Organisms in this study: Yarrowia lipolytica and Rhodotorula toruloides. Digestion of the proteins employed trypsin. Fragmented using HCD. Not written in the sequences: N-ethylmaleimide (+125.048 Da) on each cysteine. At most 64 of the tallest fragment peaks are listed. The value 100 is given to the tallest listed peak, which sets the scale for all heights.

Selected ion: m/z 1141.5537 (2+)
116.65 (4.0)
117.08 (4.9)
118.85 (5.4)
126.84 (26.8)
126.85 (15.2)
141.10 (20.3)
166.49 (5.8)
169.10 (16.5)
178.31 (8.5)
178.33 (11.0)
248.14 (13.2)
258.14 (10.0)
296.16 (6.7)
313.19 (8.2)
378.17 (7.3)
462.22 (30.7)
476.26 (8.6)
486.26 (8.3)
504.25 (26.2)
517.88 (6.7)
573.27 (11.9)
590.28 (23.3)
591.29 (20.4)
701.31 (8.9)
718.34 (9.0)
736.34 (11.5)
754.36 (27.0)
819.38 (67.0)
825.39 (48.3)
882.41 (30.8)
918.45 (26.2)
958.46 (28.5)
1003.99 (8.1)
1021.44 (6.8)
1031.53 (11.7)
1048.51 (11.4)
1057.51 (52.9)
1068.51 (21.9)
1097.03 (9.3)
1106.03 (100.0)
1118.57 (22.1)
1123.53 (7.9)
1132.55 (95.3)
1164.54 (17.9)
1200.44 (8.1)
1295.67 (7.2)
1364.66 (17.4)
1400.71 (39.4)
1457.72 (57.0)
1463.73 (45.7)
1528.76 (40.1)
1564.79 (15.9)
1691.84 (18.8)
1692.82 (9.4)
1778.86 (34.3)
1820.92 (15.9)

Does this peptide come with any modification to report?
No modification to report.

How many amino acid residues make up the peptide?
The peptide is 22 residues long.

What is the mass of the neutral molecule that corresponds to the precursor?
With 1.00728 as the proton mass, (m/z − 1.00728) × 2 = 2281.093 Da.

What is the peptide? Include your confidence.
APPTHSYAGPGQSLVTQQGEEK
Est. probability: 99%

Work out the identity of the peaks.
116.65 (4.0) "n/a"
117.08 (4.9) "n/a"
118.85 (5.4) "n/a"
126.84 (26.8) "n/a"
126.85 (15.2) "n/a"
141.10 (20.3) "a2"
166.49 (5.8) "n/a"
169.10 (16.5) "b2"
178.31 (8.5) "n/a"
178.33 (11.0) "n/a"
248.14 (13.2) "b3-18"
258.14 (10.0) "y2-18"
296.16 (6.7) "n/a"
313.19 (8.2) "n/a"
378.17 (7.3) "n/a"
462.22 (30.7) "y4"
476.26 (8.6) "a5"
486.26 (8.3) "n/a"
504.25 (26.2) "b5"
517.88 (6.7) "n/a"
573.27 (11.9) "n/a"
590.28 (23.3) "y5"
591.29 (20.4) "b6"
701.31 (8.9) "y6-17"
718.34 (9.0) "y6"
736.34 (11.5) "b7-18"
754.36 (27.0) "b7"
819.38 (67.0) "y7"
825.39 (48.3) "b8"
882.41 (30.8) "b9"
918.45 (26.2) "y8"
958.46 (28.5) "y18^2"
1003.99 (8.1) "b20^2"
1021.44 (6.8) "n/a"
1031.53 (11.7) "y9"
1048.51 (11.4) "y20-18^2"
1057.51 (52.9) "y20^2"
1068.51 (21.9) "b21^2"
1097.03 (9.3) "y21-18^2"
1106.03 (100.0) "y21^2"
1118.57 (22.1) "y10"
1123.53 (7.9) "n/a"
1132.55 (95.3) "p-18^2"
1164.54 (17.9) "b12"
1200.44 (8.1) "n/a"
1295.67 (7.2) "n/a"
1364.66 (17.4) "b14"
1400.71 (39.4) "y13"
1457.72 (57.0) "y14"
1463.73 (45.7) "b15"
1528.76 (40.1) "y15"
1564.79 (15.9) "b16"
1691.84 (18.8) "y16"
1692.82 (9.4) "b17"
1778.86 (34.3) "y17"
1820.92 (15.9) "b18"

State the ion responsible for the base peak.
At m/z 1106.03: y21^2, corresponding to the last 21 residues (PPTHSYAGPGQSLVTQQGEEK), charge 2+.

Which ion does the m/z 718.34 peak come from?
Identity of m/z 718.34: y6 - the last 6 residues (QQGEEK), charge 1+.